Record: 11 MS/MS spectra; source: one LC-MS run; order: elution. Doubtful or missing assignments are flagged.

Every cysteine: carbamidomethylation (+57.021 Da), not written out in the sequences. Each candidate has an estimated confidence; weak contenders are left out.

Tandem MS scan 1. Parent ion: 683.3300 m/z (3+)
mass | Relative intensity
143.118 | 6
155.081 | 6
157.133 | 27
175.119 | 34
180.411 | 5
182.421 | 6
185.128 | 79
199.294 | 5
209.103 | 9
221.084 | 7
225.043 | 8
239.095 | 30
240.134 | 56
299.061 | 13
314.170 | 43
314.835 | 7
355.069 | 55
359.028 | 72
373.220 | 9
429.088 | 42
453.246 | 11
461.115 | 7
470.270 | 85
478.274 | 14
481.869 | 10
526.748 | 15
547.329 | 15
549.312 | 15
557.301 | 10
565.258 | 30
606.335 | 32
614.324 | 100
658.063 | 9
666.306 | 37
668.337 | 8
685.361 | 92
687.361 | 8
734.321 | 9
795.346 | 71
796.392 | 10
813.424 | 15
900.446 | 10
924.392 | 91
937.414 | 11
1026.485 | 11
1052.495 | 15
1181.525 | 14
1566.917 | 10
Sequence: GLVHAAGPGQ[Deamidated]DSGSQAGSPPTR
Certainty: 0.85
Not ruled out: GLVHAAGPGQDSGSQAGSPPTR selected as M+1 (0.15)
A deamidated peptide is hard to tell from a heavier isotope of the unmodified one.
Stretches of unproven order: G1-A5, P8-G13, P20-T21
Peak labels for the leading candidate: 143.12 (a2); 175.12 (y1); 373.22 (y3); 453.25 (y4-NH3); 470.27 (y4); 478.27 (b5); 549.31 (b6); 557.30 (y5); 606.34 (b7); 614.32 (y6); 668.34 (y7-NH3); 685.36 (y7); 796.39 (y8-NH3); 813.42 (y8); 900.45 (y9); 1026.49 (y11-H2O)

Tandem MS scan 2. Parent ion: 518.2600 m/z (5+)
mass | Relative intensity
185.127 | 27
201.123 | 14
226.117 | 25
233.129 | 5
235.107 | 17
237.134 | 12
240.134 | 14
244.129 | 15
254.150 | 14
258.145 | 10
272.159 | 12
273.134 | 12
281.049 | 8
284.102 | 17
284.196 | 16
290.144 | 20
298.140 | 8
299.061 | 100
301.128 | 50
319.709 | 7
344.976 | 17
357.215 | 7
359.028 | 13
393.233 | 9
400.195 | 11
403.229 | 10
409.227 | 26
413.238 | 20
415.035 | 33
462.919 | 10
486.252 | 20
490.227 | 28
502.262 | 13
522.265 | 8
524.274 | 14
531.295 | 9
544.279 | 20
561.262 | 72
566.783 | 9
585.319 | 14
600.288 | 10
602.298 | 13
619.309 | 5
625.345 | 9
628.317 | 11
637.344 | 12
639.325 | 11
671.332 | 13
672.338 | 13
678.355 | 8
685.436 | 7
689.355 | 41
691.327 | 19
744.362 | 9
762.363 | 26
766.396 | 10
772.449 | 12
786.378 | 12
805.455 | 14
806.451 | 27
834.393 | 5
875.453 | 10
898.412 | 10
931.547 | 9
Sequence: LDKENALDRAEQAEADKKAAEDR selected as M+1
Certainty: 0.85
Not ruled out: another sequence or form (0.15)
Stretches of unproven order: L1-K3, L7-E11, A15-D16, A20-E21, D22-R23
Peak labels: 201.12 (a2); 290.14 (y2); 357.22 (b3); 409.23 (y7 2+); 486.25 (b4); 490.23 (y4); 502.26 (y9 2+); 561.26 (y5); 566.78 (y10 2+); 600.29 (b5); 602.30 (y11 2+); 619.31 (b11-H2O 2+); 628.32 (b11 2+); 639.33 (y17 3+); 671.33 (b6); 672.34 (y6-NH3); 689.36 (y6); 766.40 (b21 3+)

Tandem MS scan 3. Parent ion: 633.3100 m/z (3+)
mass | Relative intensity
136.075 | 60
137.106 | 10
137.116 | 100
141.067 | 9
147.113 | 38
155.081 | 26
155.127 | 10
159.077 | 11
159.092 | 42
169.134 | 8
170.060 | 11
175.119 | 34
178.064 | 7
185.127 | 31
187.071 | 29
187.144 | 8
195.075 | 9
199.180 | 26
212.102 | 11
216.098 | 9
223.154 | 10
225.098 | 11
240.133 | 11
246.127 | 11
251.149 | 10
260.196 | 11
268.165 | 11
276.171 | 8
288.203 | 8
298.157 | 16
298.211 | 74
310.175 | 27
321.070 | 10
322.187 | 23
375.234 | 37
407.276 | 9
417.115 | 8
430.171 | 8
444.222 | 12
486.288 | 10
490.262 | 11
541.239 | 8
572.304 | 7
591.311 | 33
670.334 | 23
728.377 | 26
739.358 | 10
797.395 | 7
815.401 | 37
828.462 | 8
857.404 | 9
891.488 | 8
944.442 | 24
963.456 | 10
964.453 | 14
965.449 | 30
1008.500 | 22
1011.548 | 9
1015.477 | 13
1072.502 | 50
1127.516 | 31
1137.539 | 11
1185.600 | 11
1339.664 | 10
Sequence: KWENPGLGAESHTDSLR selected as M+1
Certainty: 0.85
Not ruled out: another sequence or form (0.15)
Stretches of unproven order: K1-E3, P5-L7
Peak labels: 159.09 (imm W); 175.12 (y1); 268.17 (internal PGL); 288.20 (y2); 298.16 (b2-NH3); 375.23 (y3); 430.17 (internal WEN); 444.22 (b3); 490.26 (y4); 541.24 (b4-NH3); 591.31 (y5); 670.33 (y13 2+); 728.38 (y6); 797.40 (y7-H2O); 815.40 (y7); 944.44 (y8); 1015.48 (y9); 1072.50 (y10); 1339.66 (y13)

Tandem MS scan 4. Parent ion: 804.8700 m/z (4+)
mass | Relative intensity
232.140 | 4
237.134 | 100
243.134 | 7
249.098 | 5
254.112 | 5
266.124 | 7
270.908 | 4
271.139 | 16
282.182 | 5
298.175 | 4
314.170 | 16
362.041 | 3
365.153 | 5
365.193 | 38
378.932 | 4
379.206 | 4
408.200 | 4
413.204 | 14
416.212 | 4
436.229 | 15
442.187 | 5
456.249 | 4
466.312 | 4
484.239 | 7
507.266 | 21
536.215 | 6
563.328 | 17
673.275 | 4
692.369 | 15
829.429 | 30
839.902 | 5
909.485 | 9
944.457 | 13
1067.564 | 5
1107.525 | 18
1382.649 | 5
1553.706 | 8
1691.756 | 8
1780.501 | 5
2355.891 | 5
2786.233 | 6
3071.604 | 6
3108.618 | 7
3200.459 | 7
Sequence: VHQAAPLSDAPHDDAHGNFQYDHEAFLGR selected as M+1
Certainty: 0.60
Not ruled out: VHQAAPLSDAPHDDAHGN[Deamidated]FQYDHEAFLGR (0.30); another sequence or form (0.10)
A deamidated peptide is hard to tell from a heavier isotope of the unmodified one.
Peak labels for the leading candidate: 232.14 (y2); 237.13 (b2); 266.12 (internal HQ); 271.14 (internal QAA); 282.18 (internal APL); 298.18 (internal PLS); 365.19 (b3); 408.20 (internal HQAA); 413.20 (internal PLSD); 436.23 (b4); 484.24 (internal PLSDA); 507.27 (b5); 563.33 (y5); 692.37 (y6); 829.43 (y7); 944.46 (y8); 1107.53 (y9); 1382.65 (y11); 1553.71 (y13)

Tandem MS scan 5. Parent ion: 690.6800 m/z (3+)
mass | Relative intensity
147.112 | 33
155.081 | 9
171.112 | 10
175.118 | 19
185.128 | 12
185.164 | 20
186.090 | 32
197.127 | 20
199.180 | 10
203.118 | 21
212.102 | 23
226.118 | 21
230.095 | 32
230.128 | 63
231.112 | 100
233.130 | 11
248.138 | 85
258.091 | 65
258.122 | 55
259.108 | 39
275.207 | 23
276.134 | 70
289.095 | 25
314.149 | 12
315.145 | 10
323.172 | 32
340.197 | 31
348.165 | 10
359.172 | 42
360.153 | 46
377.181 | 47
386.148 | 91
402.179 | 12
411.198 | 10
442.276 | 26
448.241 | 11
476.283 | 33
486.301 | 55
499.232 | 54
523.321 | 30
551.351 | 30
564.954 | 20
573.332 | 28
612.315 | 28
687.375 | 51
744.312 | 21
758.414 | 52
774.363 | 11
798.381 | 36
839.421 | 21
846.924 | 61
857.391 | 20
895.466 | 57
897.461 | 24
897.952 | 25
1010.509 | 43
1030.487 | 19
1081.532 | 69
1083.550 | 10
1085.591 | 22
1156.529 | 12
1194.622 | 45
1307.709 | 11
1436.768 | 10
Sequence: QFTPCQLLADHANSPNKK selected as M+1
Certainty: 0.90
Stretches of unproven order: Q1-F2, P4-Q6, P15-N16
Peak labels: 147.11 (y1); 185.13 (internal LA); 212.10 (internal PN); 230.10 (internal PC-CO); 248.14 (a2); 258.09 (internal PC); 258.12 (b2-H2O); 259.11 (b2-NH3); 275.21 (y2); 276.13 (b2); 289.10 (internal CQ); 340.20 (internal PNK); 359.17 (b3-H2O); 360.15 (b3-NH3); 377.18 (b3); 386.15 (internal PCQ); 402.18 (internal CQL); 448.24 (y8 2+); 486.30 (y4); 499.23 (internal PCQL); 564.95 (y15 3+); 573.33 (y5); 612.32 (internal PCQLL); 687.38 (y6); 744.31 (b6-H2O); 758.41 (y7); 846.92 (y15 2+); 857.39 (b7-H2O); 895.47 (y8); 897.46 (y16 2+); 1010.51 (y9); 1081.53 (y10); 1156.53 (b10-H2O); 1194.62 (y11); 1307.71 (y12)

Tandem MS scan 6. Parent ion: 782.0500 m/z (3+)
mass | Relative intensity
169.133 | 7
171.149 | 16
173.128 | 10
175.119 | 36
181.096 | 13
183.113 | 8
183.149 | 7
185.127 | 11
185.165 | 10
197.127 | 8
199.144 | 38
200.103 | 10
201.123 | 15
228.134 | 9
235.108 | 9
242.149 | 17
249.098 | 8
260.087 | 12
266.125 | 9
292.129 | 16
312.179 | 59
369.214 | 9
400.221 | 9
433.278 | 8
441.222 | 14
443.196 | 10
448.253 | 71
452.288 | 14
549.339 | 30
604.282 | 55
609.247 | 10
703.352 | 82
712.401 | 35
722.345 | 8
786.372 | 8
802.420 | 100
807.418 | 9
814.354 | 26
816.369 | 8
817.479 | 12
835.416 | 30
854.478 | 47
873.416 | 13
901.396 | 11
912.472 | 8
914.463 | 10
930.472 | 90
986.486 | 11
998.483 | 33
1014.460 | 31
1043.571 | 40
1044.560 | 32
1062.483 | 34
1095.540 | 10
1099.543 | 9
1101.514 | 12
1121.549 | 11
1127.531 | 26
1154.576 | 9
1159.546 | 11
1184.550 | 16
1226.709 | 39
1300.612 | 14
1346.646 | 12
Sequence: YQQHQESLSAQLQVVYEHR selected as M+1
Certainty: 0.65
Not ruled out: YQQHQESLSAQ[Deamidated]LQVVYEHR (0.20)
A deamidated peptide is hard to tell from a heavier isotope of the unmodified one.
Peak labels for the leading candidate: 171.15 (internal VV-CO); 173.13 (internal SL-CO); 175.12 (y1); 183.11 (internal SL-H2O); 199.14 (internal VV); 200.10 (internal AQ); 201.12 (internal SL); 228.13 (internal QV); 242.15 (internal QL); 266.13 (internal QH); 292.13 (b2); 312.18 (y2); 400.22 (internal LSAQ); 441.22 (y3); 604.28 (y4); 703.35 (y5); 802.42 (y6); 814.35 (b6); 901.40 (b7); 912.47 (y7-H2O); 930.47 (y7); 1014.46 (b8); 1043.57 (y8); 1101.51 (b9); 1154.58 (y9-NH3); 1300.61 (b11)

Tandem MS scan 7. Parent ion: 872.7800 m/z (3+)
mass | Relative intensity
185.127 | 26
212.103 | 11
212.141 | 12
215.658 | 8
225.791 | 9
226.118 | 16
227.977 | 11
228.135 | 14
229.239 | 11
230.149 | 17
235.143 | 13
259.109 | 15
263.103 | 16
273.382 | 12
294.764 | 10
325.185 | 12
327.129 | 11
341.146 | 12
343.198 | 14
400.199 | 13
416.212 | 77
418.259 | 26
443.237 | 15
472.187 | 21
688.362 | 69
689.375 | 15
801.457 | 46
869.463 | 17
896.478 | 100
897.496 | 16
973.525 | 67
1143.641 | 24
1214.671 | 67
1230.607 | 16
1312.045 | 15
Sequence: TKPQDMISAGGESVAGITAISGKPGDK selected as M+1
Certainty: 0.70
Not ruled out: TKPQ[Deamidated]DMISAGGESVAGITAISGKPGDK (0.20)
A deamidated peptide is hard to tell from a heavier isotope of the unmodified one.
Peak labels for the leading candidate: 185.13 (internal AI); 212.14 (b2-H2O); 226.12 (internal PQ); 228.14 (b4 2+); 230.15 (b2); 341.15 (internal PQD); 343.20 (internal AGIT); 416.21 (y4); 472.19 (internal PQDM); 688.36 (y7); 801.46 (y8); 973.53 (y10); 1143.64 (y12); 1214.67 (y13)

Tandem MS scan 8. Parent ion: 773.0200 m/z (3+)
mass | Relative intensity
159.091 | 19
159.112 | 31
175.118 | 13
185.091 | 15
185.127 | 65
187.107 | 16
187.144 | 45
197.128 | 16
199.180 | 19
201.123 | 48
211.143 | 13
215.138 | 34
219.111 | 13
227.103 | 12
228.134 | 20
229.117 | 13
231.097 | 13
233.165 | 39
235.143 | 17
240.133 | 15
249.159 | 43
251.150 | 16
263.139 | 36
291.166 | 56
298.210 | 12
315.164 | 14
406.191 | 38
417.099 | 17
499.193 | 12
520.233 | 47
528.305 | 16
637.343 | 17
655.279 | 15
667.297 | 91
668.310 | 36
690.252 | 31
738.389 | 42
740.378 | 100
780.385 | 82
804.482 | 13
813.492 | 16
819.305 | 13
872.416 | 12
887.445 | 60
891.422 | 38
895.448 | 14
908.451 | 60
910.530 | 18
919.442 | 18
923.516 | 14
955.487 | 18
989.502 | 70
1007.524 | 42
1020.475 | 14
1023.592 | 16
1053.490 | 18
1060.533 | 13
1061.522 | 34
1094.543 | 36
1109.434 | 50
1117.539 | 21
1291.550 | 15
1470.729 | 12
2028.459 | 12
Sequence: EMEHYFSQGLSVQLFNDGSK selected as M+1
Certainty: 0.90
Stretches of unproven order: E1-H4, S7-G9, G18-K20
Peak labels: 159.11 (internal SV-CO); 187.11 (internal SV); 201.12 (internal LS); 228.13 (internal VQ); 291.17 (y3); 315.16 (internal SVQ); 406.19 (y4); 520.23 (y5); 655.28 (b11 2+); 667.30 (y6); 690.25 (b5); 740.38 (y14 2+); 780.39 (y7); 819.31 (b6-H2O); 891.42 (y8-NH3); 895.45 (y16 2+); 908.45 (y8); 989.50 (y9-H2O); 1007.52 (y9); 1094.54 (y10); 1109.43 (b9); 1291.55 (b11-H2O)

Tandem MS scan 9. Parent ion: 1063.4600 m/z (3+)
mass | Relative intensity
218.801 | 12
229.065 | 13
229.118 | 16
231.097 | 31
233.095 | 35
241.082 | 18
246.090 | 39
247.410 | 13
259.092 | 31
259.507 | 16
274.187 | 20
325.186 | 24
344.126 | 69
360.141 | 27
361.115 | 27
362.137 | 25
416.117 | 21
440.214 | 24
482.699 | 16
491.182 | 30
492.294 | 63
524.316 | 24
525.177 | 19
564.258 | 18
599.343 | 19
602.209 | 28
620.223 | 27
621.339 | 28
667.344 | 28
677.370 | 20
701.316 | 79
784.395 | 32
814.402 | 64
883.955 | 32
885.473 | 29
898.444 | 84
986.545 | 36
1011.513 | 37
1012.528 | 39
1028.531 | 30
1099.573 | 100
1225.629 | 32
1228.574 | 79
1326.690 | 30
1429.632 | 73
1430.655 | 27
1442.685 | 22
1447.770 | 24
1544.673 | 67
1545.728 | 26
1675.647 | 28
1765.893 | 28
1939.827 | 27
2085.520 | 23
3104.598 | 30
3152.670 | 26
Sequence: [Carbamyl]-MTEEEVEM[Oxidation]LVAGHEDSNGCINYEAFVR
Certainty: 0.70
Not ruled out: [Carbamyl]-M[Oxidation]TEEEVEMLVAGHEDSNGCINYEAFVR (0.20)
The site of the modification is ambiguous.
Peak labels for the leading candidate: 274.19 (y2); 360.14 (internal TEE); 492.29 (y4); 621.34 (y5); 784.40 (y6); 898.44 (y7); 1011.51 (y8); 1228.57 (y10); 1429.63 (y12); 1544.67 (y13)

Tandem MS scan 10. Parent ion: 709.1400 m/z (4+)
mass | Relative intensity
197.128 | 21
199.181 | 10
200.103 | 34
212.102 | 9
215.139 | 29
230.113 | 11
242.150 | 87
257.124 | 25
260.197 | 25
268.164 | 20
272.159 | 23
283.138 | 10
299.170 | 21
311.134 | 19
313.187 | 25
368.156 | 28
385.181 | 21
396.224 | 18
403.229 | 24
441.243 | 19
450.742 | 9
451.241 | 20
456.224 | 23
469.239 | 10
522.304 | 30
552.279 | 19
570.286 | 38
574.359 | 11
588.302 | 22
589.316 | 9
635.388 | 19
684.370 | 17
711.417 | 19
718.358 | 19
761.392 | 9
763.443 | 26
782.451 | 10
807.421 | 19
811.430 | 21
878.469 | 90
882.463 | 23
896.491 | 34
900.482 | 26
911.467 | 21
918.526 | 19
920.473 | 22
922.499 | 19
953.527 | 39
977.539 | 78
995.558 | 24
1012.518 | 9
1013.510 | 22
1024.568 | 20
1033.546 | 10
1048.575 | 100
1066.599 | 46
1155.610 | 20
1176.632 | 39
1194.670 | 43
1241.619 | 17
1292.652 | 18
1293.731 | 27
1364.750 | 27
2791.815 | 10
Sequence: QTASVTLQAIAAQNAAVQAVNAHSNILK selected as M+1
Certainty: 0.90
Stretches of unproven order: Q1-T2, A3-T6, L7-A9, I10-A15, S24-I26, L27-K28
Peak labels: 197.13 (internal TL-H2O); 200.10 (internal QA); 212.10 (b2-H2O); 215.14 (internal TL); 230.11 (b2); 242.15 (internal LQ); 257.12 (internal NAA); 260.20 (y2); 283.14 (b3-H2O); 299.17 (internal AVQ); 313.19 (internal LQA); 385.18 (internal AAQN); 469.24 (b5-H2O); 570.29 (b6-H2O); 574.36 (y5); 588.30 (b6); 589.32 (y11-NH3 2+); 684.37 (b7-NH3); 711.42 (y6); 782.45 (y7); 811.43 (b8-H2O); 878.47 (y8-H2O); 882.46 (b9-H2O); 896.49 (y8); 900.48 (b9); 977.54 (y9-H2O); 995.56 (y9); 1048.58 (y10-H2O); 1066.60 (y10); 1176.63 (y11-H2O); 1194.67 (y11); 1293.73 (y12); 1364.75 (y13)

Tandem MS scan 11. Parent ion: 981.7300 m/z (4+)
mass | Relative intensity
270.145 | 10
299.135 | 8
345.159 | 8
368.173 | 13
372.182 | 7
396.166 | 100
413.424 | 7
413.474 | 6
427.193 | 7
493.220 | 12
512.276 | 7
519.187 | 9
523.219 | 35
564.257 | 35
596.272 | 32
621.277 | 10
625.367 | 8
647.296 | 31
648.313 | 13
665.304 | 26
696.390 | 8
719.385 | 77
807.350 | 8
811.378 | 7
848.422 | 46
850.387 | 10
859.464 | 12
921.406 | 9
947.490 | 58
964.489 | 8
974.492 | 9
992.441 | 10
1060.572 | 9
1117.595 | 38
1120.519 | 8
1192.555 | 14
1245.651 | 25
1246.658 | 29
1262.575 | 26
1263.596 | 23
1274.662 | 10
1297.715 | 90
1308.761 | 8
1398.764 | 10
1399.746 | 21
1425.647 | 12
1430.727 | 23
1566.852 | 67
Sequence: ALCGFTEAAAQAAYLVGVSDPNSQAGQQGLVEPTQFAR selected as M+1
Certainty: 0.85
Not ruled out: another sequence or form (0.15)
Stretches of unproven order: A1-C3, G4-A8, L15-D20, P21-A25, G26-Q27, P33-R38
Peak labels: 299.14 (internal PNS); 345.16 (b3); 427.19 (internal PNSQ); 719.39 (y6); 848.42 (y7); 850.39 (b8); 921.41 (b9); 947.49 (y8); 964.49 (y18 2+); 992.44 (b10); 1060.57 (y9); 1117.60 (y10); 1120.52 (b11); 1245.65 (y11); 1246.66 (y11 isotope); 1262.58 (b13); 1425.65 (b14); 1430.73 (y13)

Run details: The sample was taken from Homo sapiens. Proteins were subjected to digestion with trypsin. Fragmented using HCD.